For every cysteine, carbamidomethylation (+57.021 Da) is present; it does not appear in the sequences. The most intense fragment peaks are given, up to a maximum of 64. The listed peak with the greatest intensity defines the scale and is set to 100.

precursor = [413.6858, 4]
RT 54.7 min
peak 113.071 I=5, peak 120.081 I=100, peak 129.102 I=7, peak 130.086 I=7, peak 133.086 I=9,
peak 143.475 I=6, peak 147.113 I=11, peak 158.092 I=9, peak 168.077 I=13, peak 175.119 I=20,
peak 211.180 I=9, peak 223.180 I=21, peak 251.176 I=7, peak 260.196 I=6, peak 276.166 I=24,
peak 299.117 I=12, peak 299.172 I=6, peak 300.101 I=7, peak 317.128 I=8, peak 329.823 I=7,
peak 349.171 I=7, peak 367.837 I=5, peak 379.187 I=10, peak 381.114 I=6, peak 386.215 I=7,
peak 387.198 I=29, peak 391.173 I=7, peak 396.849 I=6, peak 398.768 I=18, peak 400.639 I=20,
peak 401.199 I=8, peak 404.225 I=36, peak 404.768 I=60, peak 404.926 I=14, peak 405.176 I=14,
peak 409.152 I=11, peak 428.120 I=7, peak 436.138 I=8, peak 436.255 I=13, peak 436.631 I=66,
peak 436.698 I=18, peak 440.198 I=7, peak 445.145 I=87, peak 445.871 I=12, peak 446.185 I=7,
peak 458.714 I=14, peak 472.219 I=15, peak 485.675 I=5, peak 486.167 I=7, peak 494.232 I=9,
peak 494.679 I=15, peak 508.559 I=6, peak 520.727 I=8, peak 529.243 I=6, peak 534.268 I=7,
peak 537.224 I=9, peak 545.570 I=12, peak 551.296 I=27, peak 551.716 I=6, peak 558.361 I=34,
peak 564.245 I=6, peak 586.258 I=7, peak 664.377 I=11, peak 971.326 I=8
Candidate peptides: {"QGMFSNADVLFQTR + a calcium ion in place of two protons (+37.947 Da) (site open)": "fairly high"}
Protein match: Mitotic chromosome and X-chromosome-associated protein mix-1 (mix-1, Q09591) | Protein's organism: Caenorhabditis elegans
What each peak is: imm. F (120.081) | y3 (404.225) | y3-NH3 (387.198) | y4 (551.296) | y2 (276.166) | y1 (175.119) | y7(2+) (458.714) | b2-H2O (168.077) | b3-H2O (299.117) | y5 (664.377) | a2 (158.092) | y8(2+) (494.232) | b9-NH3 (971.326) | b3 (317.128) | y4-NH3 (534.268) | y3-H2O (386.215) | b3-NH3 (300.101) | b4-H2O (446.185) | y10-NH3(2+) (586.258)

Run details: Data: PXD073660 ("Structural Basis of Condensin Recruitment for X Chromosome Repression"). Origin (species): Caenorhabditis elegans. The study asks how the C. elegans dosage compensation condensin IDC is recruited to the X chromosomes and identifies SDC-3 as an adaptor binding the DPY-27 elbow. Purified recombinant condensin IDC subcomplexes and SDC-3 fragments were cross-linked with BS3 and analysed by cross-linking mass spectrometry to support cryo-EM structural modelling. Sample details: treatment: BS3 cross-linking; dose: 0.5 mM BS3; extract: in-gel trypsin digest of cross-linked bands. Proteolysis was carried out with trypsin. The experiment used Orbitrap Ascend as its mass spectrometer.